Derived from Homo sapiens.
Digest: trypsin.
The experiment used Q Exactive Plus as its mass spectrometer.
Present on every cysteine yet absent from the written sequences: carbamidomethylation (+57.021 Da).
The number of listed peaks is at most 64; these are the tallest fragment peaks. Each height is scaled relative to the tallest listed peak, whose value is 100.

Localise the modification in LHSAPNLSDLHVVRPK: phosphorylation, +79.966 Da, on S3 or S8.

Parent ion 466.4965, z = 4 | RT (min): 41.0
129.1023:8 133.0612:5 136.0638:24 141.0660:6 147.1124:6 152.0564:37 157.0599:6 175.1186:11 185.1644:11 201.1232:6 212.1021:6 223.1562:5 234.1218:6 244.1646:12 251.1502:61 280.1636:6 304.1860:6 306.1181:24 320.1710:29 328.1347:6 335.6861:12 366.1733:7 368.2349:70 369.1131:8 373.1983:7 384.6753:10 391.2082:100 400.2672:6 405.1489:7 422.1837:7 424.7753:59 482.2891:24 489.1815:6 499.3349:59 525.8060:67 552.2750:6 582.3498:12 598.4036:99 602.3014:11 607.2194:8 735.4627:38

Supporting ion data: b4 at 489.1815, y9²⁺ at 525.8060 and y10²⁺ at 582.3498. Fit: S3, not S8. The modified residue is S3: LHS[Phospho]APNLSDLHVVRPK.

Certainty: 99%
Peak assignments: 391.2082 b4-H3PO4; 598.4036 y5; 368.2349 y6²⁺; 525.8060 y9²⁺; 251.1502 b2; 499.3349 y4; 424.7753 y7²⁺; 735.4627 y6; 320.1710 b3-H3PO4; 482.2891 y8²⁺; 582.3498 y10²⁺; 244.1646 y2; 602.3014 b6-H3PO4; 129.1023 y1-H2O; 489.1815 b4; 400.2672 y3; 201.1232 int. LS; 147.1124 y1; 212.1021 int. PN; 223.1562 a2